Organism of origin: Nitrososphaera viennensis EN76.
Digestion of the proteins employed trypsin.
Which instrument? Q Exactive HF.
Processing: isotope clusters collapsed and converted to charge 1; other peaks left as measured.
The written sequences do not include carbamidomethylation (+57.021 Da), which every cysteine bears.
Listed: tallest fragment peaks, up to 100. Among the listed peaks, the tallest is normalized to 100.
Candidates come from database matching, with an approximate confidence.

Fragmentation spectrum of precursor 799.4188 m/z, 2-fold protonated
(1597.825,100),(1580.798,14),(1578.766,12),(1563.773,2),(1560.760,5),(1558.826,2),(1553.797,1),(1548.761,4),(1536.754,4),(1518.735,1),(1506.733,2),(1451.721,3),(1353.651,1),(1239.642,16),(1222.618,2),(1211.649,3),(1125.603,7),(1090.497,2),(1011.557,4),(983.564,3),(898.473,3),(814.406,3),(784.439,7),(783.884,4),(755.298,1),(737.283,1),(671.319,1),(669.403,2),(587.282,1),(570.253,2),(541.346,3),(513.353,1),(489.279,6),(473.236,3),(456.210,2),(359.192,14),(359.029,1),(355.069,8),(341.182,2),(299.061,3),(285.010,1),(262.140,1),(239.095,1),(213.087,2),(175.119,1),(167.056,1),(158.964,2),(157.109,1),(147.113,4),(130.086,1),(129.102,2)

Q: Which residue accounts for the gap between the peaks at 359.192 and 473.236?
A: The gap amounts to 114.044; the matching residue is asparagine (N) at residue mass 114.043.

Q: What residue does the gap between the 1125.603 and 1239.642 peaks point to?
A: A residue mass of 114.043, that of asparagine (N), matches the observed gap of 114.039.

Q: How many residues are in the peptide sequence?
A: Length: 14 residues.

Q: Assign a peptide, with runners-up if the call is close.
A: RITAVQDNLNNPDK
Confidence in the match: secure

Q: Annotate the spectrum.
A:
129.102  y1-H2O
130.086  y1-NH3
147.113  y1
262.140  y2
341.182  y3-H2O
359.192  y3
456.210  y4-NH3
473.236  y4
513.353  a5
541.346  b5
570.253  y5-NH3
587.282  y5
669.403  b6
814.406  y7
898.473  b8
983.564  a9
1011.557  b9
1125.603  b10
1211.649  a11
1222.618  b11-NH3
1239.642  b11
1451.721  b13
1597.825  precursor